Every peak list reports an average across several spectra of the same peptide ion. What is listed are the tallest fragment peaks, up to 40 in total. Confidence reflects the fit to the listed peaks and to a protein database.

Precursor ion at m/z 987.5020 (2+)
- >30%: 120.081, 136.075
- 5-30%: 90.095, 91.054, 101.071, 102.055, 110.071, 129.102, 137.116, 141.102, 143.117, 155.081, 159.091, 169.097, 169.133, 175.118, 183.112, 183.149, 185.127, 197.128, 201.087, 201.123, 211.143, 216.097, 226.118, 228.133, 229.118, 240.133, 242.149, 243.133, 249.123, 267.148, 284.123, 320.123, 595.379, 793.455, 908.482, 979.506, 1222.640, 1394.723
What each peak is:
175.118: y1 +R
793.455: y7
908.482: y8 +D
1222.640: y11 +GEK
1394.723: y13 +TA
267.148: a2
320.123: int FDG
102.055: imm E
120.081: imm F
Top hit: FFDGITAGEKDFSTLVAR
Confidence in the match: good
Other candidates: none
Modifications: none
Formula: C90H136N22O28
Monoisotopic mass: 1972.9894 Da
Intensity explained: 30%
Protein's organism: Escherichia coli

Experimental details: The sample originates from Escherichia coli. Precursor fragmentation: HCD.